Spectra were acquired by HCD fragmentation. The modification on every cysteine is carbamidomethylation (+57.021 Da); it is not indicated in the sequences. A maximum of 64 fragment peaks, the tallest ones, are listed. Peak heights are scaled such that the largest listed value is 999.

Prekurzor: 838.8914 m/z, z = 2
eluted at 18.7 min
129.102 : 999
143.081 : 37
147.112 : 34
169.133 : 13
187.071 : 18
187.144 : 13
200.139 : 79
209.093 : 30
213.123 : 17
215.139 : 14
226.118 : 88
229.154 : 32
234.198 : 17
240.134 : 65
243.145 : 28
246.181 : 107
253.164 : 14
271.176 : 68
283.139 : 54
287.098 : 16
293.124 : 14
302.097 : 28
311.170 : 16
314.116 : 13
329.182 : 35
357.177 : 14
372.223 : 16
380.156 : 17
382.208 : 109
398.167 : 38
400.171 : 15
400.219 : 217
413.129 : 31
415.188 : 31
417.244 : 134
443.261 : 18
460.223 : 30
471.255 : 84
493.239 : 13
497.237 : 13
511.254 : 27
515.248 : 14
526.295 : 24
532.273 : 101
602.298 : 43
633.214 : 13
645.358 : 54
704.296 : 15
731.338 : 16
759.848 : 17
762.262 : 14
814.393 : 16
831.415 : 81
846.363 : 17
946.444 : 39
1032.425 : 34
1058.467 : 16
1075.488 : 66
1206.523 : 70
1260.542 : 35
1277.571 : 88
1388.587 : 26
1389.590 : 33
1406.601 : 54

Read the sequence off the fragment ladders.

The precursor's neutral mass is 1675.768 Da, given m/z 838.8914 and charge 2+.

y ions, from the C-terminus, starting at water plus a proton (19.018):
y2 246.181: +227.163 = a gap, perhaps K + V
y4 417.244: +171.063 = a gap, perhaps G + N
y5 532.273: +115.029 = D
y6 645.358: +113.085 = L/I
y8 831.415: +186.057 = a gap, perhaps A + D, or E + G
y9 946.444: +115.029 = D
y10 1075.488: +129.044 = E
y11 1206.523: +131.035 = M
y12 1277.571: +71.048 = A
y13 1406.601: +129.030 = E
Subtract the last y ion from the whole peptide (MH+): 270.17 = unidentified residues

b ions, from the N-terminus, starting at a proton (1.007):
b2 143.081: +142.074 = possibly A + A
b3 271.176: +128.095 = K
b4 400.219: +129.043 = E
b5 471.255: +71.036 = A
b6 602.298: +131.043 = M
b7 731.338: +129.040 = E
b8 846.363: +115.025 = D
b(n) 1032.425: +186.062 = a gap, perhaps W, or A + D, or E + G
b(n) 1260.542: +228.117 = a gap, perhaps D + L/I, or E + V

The steps fix {142.074}KEAMED{186.062}LD{171.063}{227.163}, where a mass stands for residues that they leave open. L = Leu or Ile.

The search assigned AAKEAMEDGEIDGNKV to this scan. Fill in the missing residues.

Gap 142.074 -> AA (142.074)
Gap 186.062 -> GE (186.064)
Gap 171.063 -> GN (171.064)
Gap 227.163 -> KV (227.163)
The peptide's calculated mass is 1675.772 Da.

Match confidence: 0.99
Fragment matches: b(2)+ (143.081) | internal GE (187.071) | internal AK (200.139) | y(2)-NH3+ (229.154) | internal NK (243.145) | y(2)+ (246.181) | b(3)-H2O+ (253.164) | b(3)+ (271.176) | internal DGN (287.098) | internal EDG (302.097) | internal AKE-H2O (311.170) | internal AKE (329.182) | a(4)+ (372.223) | b(4)-H2O+ (382.208) | b(4)+ (400.219) | y(4)+ (417.244) | a(5)+ (443.261) | internal KEAM (460.223) | b(5)+ (471.255) | y(5)-NH3+ (515.248) | y(5)+ (532.273) | b(6)+ (602.298) | y(6)+ (645.358) | b(7)+ (731.338) | y(8)-NH3+ (814.393) | y(8)+ (831.415) | b(8)+ (846.363) | y(9)+ (946.444) | b(10)+ (1032.425) | y(10)-NH3+ (1058.467) | y(10)+ (1075.488) | y(11)+ (1206.523) | b(12)+ (1260.542) | y(12)+ (1277.571) | y(13)-H2O+ (1388.587) | y(13)-NH3+ (1389.590) | y(13)+ (1406.601)